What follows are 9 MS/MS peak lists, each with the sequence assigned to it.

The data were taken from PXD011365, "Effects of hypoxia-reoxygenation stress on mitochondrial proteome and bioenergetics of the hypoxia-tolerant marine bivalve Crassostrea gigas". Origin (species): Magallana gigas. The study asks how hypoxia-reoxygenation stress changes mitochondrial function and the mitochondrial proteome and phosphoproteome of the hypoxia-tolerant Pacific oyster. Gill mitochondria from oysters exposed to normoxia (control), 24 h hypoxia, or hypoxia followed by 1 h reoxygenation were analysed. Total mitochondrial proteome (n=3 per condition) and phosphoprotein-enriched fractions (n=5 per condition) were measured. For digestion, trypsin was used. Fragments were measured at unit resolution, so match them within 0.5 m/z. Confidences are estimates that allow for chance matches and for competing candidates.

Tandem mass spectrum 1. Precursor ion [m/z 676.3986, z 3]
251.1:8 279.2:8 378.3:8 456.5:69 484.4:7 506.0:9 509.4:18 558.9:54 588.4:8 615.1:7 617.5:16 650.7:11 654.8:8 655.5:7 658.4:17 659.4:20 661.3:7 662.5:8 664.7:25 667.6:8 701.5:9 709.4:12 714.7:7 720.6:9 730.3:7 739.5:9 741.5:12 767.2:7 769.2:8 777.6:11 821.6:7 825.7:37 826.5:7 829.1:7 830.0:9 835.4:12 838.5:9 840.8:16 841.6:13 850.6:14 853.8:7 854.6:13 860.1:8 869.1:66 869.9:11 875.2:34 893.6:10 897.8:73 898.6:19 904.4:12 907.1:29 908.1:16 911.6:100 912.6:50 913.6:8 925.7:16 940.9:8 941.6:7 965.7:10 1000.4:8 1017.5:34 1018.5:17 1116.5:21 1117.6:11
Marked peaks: 588.4 y5, 701.5 y6 +L, 911.6 y8 +PL, 456.5 y8^2+, 506.0 y9^2+ +V, 769.2 y14^2+, 825.7 y15^2+ +L, 875.2 y16^2+ +V, 279.2 b2 +DY, 904.4 b8, 1017.5 b9 +L, 509.4 b9^2+, 1116.5 b10 +V, 558.9 b10^2+, 720.6 b13^2+ +PLL, 897.8 b16^2+ +QLL, 940.9 b17^2+ +S, 893.6 y8-H2O, 1000.4 b9-NH3, 654.8 b12-H2O^2+, 251.1 a2, 912.6 y8 13C, 1018.5 b9 13C, 1117.6 b10 13C
Putative IDs:
1. DYVLNEGILVPLLQLLSK, probability 0.90
Precursor error: +1.3 ppm; Bond coverage: 10 of 17; Neutral mass: 2026.174 Da; Order not shown by the fragments: D1-Y2, N5-I8, P11-L12, Q14-L16

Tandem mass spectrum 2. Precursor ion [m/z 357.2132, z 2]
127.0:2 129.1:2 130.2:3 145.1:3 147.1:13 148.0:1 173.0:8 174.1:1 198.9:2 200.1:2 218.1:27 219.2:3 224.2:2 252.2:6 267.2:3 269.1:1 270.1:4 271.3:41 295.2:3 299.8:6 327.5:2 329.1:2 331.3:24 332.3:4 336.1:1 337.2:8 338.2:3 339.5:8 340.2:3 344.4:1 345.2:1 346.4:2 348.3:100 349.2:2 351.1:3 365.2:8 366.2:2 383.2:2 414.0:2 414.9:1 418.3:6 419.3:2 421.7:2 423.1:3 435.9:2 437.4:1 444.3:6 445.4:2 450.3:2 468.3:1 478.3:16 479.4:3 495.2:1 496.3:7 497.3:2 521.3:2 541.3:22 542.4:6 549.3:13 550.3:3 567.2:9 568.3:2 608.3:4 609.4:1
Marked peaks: 147.1 y1 +K, 218.1 y2 +A, 331.3 y3 +L, 444.3 y4 +L, 541.3 y5 +P, 271.3 y5^2+, 173.0 b2 +DG, 270.1 b3 +P, 383.2 b4 +L, 496.3 b5 +L, 567.2 b6 +A, 365.2 b4-H2O, 478.3 b5-H2O, 549.3 b6-H2O, 145.1 a2, 348.3 p-H2O^2+, 366.2 b4-H2O 13C, 445.4 y4 13C, 479.4 b5-H2O 13C, 497.3 b5 13C, 542.4 y5 13C, 550.3 b6-H2O 13C, 568.3 b6 13C
Putative IDs:
1. DGPLLAK, probability 0.99
Precursor error: -0.1 ppm; Bond coverage: 5 of 6; Neutral mass: 712.412 Da; Order not shown by the fragments: D1-G2

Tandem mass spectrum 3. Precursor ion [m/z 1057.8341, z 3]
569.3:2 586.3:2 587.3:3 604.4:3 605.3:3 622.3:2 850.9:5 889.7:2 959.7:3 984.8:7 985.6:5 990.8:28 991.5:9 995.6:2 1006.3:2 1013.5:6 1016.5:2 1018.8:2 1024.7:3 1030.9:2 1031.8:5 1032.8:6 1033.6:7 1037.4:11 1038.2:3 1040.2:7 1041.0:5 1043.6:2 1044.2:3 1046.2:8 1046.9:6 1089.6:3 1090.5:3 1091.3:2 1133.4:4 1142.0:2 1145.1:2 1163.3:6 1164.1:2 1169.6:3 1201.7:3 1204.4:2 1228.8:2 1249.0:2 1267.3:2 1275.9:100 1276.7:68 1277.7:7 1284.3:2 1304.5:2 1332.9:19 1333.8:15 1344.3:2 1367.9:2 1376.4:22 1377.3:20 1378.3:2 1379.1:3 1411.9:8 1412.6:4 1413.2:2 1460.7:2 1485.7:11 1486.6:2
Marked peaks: 959.7 y16^2+, 1163.3 y19^2+ +FIF, 1275.9 y21^2+ +PQ, 1332.9 y22^2+ +N, 1376.4 y23^2+ +S, 1411.9 y24^2+ +A, 990.8 y25^3+ +F, 622.3 b6, 995.6 y8-H2O
Putative IDs:
1. TTFASNPQFIFDITESEDDPMFHLLQK, probability 0.90
Precursor error: -3.2 ppm; Bond coverage: 7 of 26; Neutral mass: 3170.480 Da; Order not shown by the fragments: P7-Q8, F9-F11, D12-K27

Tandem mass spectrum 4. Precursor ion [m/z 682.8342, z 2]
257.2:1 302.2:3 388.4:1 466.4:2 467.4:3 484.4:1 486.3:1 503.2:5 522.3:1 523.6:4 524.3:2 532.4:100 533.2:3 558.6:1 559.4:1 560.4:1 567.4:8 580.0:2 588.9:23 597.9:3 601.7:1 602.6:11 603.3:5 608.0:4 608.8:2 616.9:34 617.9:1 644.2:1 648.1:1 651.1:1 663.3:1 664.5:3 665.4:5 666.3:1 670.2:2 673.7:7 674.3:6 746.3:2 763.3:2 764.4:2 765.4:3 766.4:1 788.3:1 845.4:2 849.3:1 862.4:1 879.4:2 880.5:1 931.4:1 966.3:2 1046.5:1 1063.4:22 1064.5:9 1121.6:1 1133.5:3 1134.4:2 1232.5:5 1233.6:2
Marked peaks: 503.2 y4, 602.6 y5 +V, 765.4 y6 +Y, 879.4 y7 +N, 1063.4 y9 +PS, 532.4 y9^2+, 588.9 y10^2+ +L, 302.2 b3 +GML, 763.3 b7, 1133.5 b10 +VDR, 567.4 b10^2+, 1232.5 b11 +V, 616.9 b11^2+, 845.4 b8-NH3, 766.4 y6 13C, 880.5 y7 13C, 1064.5 y9 13C, 1134.4 b10 13C, 1233.6 b11 13C
Putative IDs:
1. GMLPSNYVDRVN, probability 0.99
Precursor error: -1.2 ppm; Bond coverage: 8 of 11; Neutral mass: 1363.654 Da; Order not shown by the fragments: G1-M2, P4-S5, D9-R10

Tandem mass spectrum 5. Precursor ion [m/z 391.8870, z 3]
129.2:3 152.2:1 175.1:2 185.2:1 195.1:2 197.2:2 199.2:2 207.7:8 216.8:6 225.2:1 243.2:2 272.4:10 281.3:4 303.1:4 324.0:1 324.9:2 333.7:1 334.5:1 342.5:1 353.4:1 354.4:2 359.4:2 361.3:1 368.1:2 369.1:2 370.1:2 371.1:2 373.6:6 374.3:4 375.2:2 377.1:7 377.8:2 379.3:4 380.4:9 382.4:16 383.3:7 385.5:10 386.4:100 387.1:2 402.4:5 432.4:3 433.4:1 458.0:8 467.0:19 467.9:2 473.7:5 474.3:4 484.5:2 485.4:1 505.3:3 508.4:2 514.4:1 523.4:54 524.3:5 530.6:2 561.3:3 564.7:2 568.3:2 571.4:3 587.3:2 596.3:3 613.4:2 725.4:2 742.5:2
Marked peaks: 175.1 y1 +R, 303.1 y2 +K, 432.4 y3 +E, 561.3 y4 +E, 281.3 y4^2+, 402.4 y6^2+ +LE, 467.0 y7^2+ +E, 523.4 y8^2+ +L, 371.1 b3 +KLE, 484.5 b4 +L, 613.4 b5 +E, 272.4 y4-H2O^2+, 458.0 y7-H2O^2+
Putative IDs:
1. KLELEEEKR, probability 0.99
Precursor error: -0.8 ppm; Bond coverage: 8 of 8; Neutral mass: 1172.639 Da; Order not shown by the fragments: none

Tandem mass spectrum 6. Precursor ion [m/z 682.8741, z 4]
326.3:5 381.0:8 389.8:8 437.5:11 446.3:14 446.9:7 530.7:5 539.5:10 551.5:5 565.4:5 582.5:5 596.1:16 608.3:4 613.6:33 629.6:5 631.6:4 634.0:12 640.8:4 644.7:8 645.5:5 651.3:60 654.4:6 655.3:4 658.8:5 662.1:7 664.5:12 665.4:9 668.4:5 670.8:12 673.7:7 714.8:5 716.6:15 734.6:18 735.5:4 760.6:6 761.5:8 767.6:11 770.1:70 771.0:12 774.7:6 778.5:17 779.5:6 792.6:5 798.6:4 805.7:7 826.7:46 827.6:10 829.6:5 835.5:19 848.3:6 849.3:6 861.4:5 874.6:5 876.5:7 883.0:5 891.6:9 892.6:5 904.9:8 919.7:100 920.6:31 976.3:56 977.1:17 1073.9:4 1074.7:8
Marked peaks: 734.6 y12^2+, 770.1 y13^2+ +A, 826.7 y14^2+ +L, 919.7 y15^2+ +W, 613.6 y15^3+, 976.3 y16^2+ +I, 651.3 y16^3+, 716.6 y18^3+ +PV, 582.5 b5, 778.5 b7 +PV, 389.8 b7^2+, 891.6 b8 +I, 446.3 b8^2+, 539.5 b9^2+ +W, 596.1 b10^2+ +L, 326.3 a3, 779.5 b7 13C, 892.6 b8 13C
Putative IDs:
1. QKPIDPVIWLADWLLENNPNKPK, probability 0.90
Precursor error: -2.8 ppm; Bond coverage: 6 of 22; Neutral mass: 2727.467 Da; Order not shown by the fragments: Q1-D5, P6-V7, D12-K23

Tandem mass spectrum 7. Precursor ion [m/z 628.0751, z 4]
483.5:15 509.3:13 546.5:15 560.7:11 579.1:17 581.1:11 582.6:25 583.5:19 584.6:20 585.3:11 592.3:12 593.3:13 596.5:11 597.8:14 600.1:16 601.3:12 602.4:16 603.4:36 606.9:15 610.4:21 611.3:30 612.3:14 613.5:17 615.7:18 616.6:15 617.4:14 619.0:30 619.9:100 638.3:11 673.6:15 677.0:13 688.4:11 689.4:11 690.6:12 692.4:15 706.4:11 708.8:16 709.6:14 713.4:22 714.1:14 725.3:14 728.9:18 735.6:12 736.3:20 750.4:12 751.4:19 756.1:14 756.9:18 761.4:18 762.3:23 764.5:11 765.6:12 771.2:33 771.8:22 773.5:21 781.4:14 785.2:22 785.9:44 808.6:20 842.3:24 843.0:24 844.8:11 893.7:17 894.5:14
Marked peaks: 509.3 y4, 638.3 y5 +E, 751.4 y6 +I, 708.8 y12^2+, 808.6 y14^2+ +AQ, 893.7 y16^2+ +GI, 611.3 b7, 781.4 b9 +LG, 612.3 b7 13C
Putative IDs:
1. IGIAGQALGIAQASFEC[+57.0215]AIEYAQK, probability 0.90
Precursor error: +1.2 ppm; Bond coverage: 8 of 23; Neutral mass: 2508.271 Da; Order not shown by the fragments: I1-A7, A11-Q12, A13-A18, Y21-K24

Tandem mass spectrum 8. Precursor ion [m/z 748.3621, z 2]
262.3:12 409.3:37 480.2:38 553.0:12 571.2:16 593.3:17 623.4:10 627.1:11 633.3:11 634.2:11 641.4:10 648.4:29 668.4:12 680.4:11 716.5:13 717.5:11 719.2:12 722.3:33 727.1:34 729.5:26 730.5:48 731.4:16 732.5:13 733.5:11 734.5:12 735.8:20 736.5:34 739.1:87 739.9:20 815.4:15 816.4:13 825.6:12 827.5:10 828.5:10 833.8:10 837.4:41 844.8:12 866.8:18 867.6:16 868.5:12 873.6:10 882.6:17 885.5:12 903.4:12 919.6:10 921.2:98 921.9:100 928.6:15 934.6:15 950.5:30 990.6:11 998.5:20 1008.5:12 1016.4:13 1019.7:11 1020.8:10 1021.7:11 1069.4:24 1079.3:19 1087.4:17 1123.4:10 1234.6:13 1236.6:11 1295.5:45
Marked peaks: 409.3 y3 +FSR, 480.2 y4 +A, 593.3 y5 +L, 722.3 y6 +E, 837.4 y7 +D, 950.5 y8 +L, 1295.5 y11 +SEE, 648.4 y11^2+, 903.4 b8, 1016.4 b9 +L, 1087.4 b10 +A, 1234.6 b11 +F, 641.4 b6-H2O, 998.5 b9-H2O, 1069.4 b10-H2O, 739.1 p-H2O^2+
Putative IDs:
1. TVSEELDELAFSR, probability 0.90
Precursor error: -7.1 ppm; Bond coverage: 8 of 12; Neutral mass: 1494.710 Da; Order not shown by the fragments: T1-V2, S3-E5, S12-R13

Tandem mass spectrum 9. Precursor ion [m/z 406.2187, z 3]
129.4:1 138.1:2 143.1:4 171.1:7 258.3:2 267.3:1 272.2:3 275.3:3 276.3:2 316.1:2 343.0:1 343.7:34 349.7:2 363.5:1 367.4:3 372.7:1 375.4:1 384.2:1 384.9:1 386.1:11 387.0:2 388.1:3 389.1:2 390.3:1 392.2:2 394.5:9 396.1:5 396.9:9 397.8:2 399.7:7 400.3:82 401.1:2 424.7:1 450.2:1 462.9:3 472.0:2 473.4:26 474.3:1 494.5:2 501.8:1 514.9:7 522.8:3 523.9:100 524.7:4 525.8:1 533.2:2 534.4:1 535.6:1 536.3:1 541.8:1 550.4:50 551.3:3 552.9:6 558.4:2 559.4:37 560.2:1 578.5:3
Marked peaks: 275.3 y2 +KK, 473.4 y8^2+, 523.9 y9^2+ +T, 559.4 y10^2+ +A, 171.1 b2 +VA, 272.2 b3 +T, 550.4 y10-H2O^2+, 143.1 a2, 400.3 p-H2O^3+
Putative IDs:
1. VATPVSEEEKK, probability 0.99
Precursor error: -0.3 ppm; Bond coverage: 4 of 10; Neutral mass: 1215.634 Da; Order not shown by the fragments: P4-E9